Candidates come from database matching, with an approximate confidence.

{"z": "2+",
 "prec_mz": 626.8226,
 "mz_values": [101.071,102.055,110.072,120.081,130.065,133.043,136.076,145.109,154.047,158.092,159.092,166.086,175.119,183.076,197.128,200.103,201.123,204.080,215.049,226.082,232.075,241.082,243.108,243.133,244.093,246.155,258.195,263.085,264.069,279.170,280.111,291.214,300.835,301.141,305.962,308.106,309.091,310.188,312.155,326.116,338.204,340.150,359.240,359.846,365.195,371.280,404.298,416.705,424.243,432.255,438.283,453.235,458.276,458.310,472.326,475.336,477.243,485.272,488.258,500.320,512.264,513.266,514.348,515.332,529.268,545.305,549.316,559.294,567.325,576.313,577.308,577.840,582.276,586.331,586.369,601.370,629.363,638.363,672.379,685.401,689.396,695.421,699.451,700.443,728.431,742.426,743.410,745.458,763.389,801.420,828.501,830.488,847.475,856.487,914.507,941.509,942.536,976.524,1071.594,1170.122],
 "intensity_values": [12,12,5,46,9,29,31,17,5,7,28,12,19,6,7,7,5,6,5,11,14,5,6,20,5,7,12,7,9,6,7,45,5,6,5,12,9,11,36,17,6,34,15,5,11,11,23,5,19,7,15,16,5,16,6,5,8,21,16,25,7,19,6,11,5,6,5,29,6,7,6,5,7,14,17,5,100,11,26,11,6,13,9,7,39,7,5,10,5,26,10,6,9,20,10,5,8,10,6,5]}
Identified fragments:
y1: 166.086
y2: 326.116
b1: 258.195
b2: 371.280
b3: 500.320
b4: 629.363
b5: 728.431
b6: 856.487
y2-H2O: 308.106
a3: 472.326
a4: 601.370
immonium Q: 101.071
immonium E: 102.055
immonium F: 120.081
immonium C(cam): 133.043
intact tag: 145.109
Candidate sequences:
1. (+144.10)-LLEEVQAC(+57.02)F (confident, 99%)
Modified residues: an iTRAQ 4-plex tag on the N-terminus and carbamidomethylation on C8
Formula: C53[13C]3H89N12[15N]O17S
Calculated mass: 1251.6291 Da
Mass error: +1.2 ppm
Share of listed intensity explained: 29%
Bonds covered: 8 of 8
Organism: Mus musculus
Precursor neutral mass: 1251.631 Da
Specificity: one end was not made by the enzyme

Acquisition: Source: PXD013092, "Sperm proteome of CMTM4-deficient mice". The sample material stems from Mus musculus. Conditions of this sample: material: sperm; itraq mix: Cmtm4 knockout and wild type. The peptides result from digestion with trypsin. MS used: Q Exactive.